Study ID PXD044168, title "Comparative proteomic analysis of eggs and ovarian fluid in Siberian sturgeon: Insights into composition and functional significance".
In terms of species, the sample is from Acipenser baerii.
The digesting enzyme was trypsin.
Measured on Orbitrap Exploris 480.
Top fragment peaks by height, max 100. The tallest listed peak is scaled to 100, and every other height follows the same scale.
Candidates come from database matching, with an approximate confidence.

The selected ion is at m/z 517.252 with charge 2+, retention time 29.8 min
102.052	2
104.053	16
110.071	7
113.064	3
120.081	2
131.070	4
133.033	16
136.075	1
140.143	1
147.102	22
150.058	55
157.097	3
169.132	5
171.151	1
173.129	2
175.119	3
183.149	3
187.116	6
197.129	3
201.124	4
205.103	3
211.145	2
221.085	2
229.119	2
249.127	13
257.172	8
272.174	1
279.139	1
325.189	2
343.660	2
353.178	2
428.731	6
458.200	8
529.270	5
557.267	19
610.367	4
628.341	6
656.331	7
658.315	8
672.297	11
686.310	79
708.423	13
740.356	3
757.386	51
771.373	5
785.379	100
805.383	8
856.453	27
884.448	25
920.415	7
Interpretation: LDGRDEVVM, probability 99%
Modified residues: none; Elemental formula: C42H72N12O16S; Calculated mass: 1032.4910 Da; Observed mass: 1032.489 Da
Peak assignments:
ion	m/z
M immonium	104.053
y1	150.058
a2	201.124
b2	229.119
y2	249.127
b5²⁺	279.139
b6²⁺	343.660
GRDE internal	458.200
a5	529.270
b5	557.267
a6	658.315
b6	686.310
a7	757.386
b7	785.379
y7	805.383
a8	856.453
b8	884.448
y8	920.415